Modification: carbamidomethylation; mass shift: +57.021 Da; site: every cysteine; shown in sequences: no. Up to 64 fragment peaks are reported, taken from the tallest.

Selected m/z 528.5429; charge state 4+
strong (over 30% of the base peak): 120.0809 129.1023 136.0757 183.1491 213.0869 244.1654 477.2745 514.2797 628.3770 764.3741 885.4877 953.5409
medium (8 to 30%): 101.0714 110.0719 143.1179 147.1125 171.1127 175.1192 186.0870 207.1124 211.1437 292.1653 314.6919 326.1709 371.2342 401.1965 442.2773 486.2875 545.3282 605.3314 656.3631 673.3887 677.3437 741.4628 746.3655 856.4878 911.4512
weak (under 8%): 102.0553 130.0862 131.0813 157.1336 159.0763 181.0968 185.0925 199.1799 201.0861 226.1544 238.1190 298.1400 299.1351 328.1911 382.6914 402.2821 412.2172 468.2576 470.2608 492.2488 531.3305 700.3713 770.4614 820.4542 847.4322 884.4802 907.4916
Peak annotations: [(101.0714, "Q immonium"), (102.0553, "E immonium"), (136.0757, "Y immonium"), (175.1192, "y1"), (292.1653, "b2"), (314.6919, "y5(2+)"), (326.1709, "int IPD"), (371.2342, "y6(2+)"), (402.2821, "y3"), (477.2745, "y8(2+)"), (492.2488, "b4"), (531.3305, "y4"), (605.3314, "b5"), (628.3770, "y5"), (677.3437, "b13-NH3(2+)"), (741.4628, "y6"), (847.4322, "b8"), (856.4878, "y7"), (953.5409, "y8")]
Peptide candidates:
- YKEAIGQGTPIPDLPEVKR	0.99
Modified residues: none
Elemental formula: C95H155N25O29
Theoretical neutral mass: 2110.1423 Da
Mass error: +0.1 ppm
Cleavages seen: 11 of 18
Measured neutral mass: 2110.142 Da
Order taken from the database: Y1-K2, E3-A4, G6-G8, T9-I11, V17-K18

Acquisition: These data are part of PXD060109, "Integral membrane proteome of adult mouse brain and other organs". Sample organism: Mus musculus. Recorded for this sample: genotype: wild type; material: skeletal muscle; extract: integral membrane fraction (carbonate-extracted); time: adult. The protease here was trypsin.